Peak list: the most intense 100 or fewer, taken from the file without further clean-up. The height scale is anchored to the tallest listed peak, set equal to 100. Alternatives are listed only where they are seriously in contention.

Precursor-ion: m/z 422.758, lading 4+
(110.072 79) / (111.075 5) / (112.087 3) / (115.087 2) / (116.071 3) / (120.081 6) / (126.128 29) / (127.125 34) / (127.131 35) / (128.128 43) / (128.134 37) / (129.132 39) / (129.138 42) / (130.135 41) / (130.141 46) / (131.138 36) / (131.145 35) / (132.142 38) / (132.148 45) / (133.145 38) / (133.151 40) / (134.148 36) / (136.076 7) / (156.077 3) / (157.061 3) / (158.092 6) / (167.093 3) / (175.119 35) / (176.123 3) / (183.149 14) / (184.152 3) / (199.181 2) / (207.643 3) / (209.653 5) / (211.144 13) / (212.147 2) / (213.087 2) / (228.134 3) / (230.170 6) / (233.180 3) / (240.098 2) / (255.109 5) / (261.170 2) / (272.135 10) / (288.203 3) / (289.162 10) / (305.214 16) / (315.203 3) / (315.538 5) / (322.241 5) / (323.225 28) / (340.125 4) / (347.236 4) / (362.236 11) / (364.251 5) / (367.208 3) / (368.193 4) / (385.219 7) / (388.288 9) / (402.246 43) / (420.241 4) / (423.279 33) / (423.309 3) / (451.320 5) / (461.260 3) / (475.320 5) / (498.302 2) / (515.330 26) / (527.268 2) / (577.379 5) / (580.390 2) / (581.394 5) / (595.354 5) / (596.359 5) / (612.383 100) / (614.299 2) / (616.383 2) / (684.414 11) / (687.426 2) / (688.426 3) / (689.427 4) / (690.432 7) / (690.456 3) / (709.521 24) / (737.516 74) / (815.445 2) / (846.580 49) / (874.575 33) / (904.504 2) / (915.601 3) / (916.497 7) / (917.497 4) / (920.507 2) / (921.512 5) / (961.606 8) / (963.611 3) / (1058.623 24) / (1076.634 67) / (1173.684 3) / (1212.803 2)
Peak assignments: 175.119 y1, 289.162 y2, 402.246 y3, 515.330 y4, 612.383 y5, 737.516 b1, 874.575 b2, 961.606 b3, 1076.634 b4, 1173.684 b5, 158.092 y1-NH3, 272.135 y2-NH3, 385.219 y3-NH3, 498.302 y4-NH3, 595.354 y5-NH3, 1058.623 b4-H2O, 709.521 a1, 846.580 a2, 183.149 internal PL-CO, 211.144 internal PL, 213.087 internal DP, 228.134 internal LN, 340.125 internal HSD, 110.072 immonium H, 112.087 immonium R-NH3, 305.214 tag ion, 126.128 reporter ion, 127.125 reporter ion, 127.131 reporter ion, 128.128 reporter ion, 128.134 reporter ion, 129.132 reporter ion, 129.138 reporter ion, 130.135 reporter ion, 130.141 reporter ion, 131.138 reporter ion, 131.145 reporter ion, 132.142 reporter ion, 132.148 reporter ion, 133.145 reporter ion, 133.151 reporter ion, 134.148 reporter ion, 111.075 immonium H M+1, 176.123 y1 M+1, 184.152 internal PL-CO M+1, 212.147 internal PL M+1
Possible peptides:
1) [+304.2071]-K[+304.2071]HSDPLLNR - confident
Modified residues: a TMTpro tag on the N-terminus and a TMTpro tag on K1; Theoretical neutral mass: 1687.0026 Da; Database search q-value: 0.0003; Protein: Calpain-5-like (LOC103051404, A0A9F2NHM3); Protein positions: 366-374; Protein's organism: Python bivittatus; Observed mass: 1687.003 Da; Residues the ladder does not order: none

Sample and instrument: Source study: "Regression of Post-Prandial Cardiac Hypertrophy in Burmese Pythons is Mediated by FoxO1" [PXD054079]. Sample origin: Python bivittatus. Sample details: material: heart ventricle tissue; mixed: pooled feeding timepoints (TMT multiplex). The protease here was trypsin. Acquired on Q Exactive HF-X. Fragment peaks have been charge-reduced to 1+ wherever their charge could be determined.